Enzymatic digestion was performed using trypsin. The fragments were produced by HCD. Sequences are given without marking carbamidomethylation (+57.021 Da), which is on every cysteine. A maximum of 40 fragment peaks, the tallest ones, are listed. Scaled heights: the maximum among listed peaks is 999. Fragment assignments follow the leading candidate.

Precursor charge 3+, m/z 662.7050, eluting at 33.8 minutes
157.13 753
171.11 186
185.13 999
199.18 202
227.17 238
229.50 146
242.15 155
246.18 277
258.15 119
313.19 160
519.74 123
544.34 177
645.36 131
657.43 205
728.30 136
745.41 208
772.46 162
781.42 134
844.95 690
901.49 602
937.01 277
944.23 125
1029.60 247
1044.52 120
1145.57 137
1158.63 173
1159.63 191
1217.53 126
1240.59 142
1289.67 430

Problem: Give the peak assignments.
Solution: y2 +VK = 246.18 | y5 +GQI = 544.34 | y6 +I = 657.43 | y7 +D = 772.46 | y8 +E = 901.49 | y9 +K = 1029.60 | y10 +E = 1158.63 | y11 +M = 1289.67 | y13^2 +SI = 745.41 | y16^2 +GAA = 844.95 | y18^2 +AI = 937.01 | b2 +IA = 185.13 | a2 = 157.13 | internal IG = 171.11 | internal QI = 242.15 | internal AIGA = 313.19 | y10 13C = 1159.63

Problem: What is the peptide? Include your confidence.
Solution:
1. IAIGAASIMEKEDIGQIVK: 0.99

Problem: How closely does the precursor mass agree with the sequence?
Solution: The theoretical value, m/z 662.7028, yields a relative error of +3.2 ppm.

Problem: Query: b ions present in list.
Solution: b2.

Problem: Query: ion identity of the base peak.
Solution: That peak, m/z 185.13, is b2: the first 2 residues (IA), charge 1+.

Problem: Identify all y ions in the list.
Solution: y2, y5, y6, y7, y8, y9, y10, y11, y13, y16 and y18.